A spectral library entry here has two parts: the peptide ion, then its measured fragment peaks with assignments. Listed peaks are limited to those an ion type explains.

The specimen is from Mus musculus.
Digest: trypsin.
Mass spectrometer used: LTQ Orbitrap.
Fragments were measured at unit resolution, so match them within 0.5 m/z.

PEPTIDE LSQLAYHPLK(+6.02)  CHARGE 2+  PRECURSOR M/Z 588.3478
311.14[10] (b3-H2O); 329.15[11] (b3); 363.14[48] (y3); 414.22[7] (a4)
442.31[8] (b4); 482.26[20] (y4-H2O); 488.40[48] (y8 2+); 495.25[6] (b5-H2O)
496.24[6] (b5-NH3); 500.24[28] (y4); 513.24[13] (b5); 531.73[36] (y9 2+)
579.39[100] (p-H2O 2+); 658.23[10] (b6-H2O); 663.37[42] (y5); 664.23[6] (y5 iso1)
676.13[11] (b6); 734.33[82] (y6); 735.45[10] (y6 iso1); 785.40[7] (a7)
813.28[55] (b7); 814.34[8] (b7 iso1); 847.39[49] (y7); 848.44[7] (y7 iso1)
958.45[5] (y8-NH3); 975.46[9] (y8); 1023.42[16] (b9); 1024.42[5] (b9 iso1)
1062.55[5] (y9)
Conf.: confident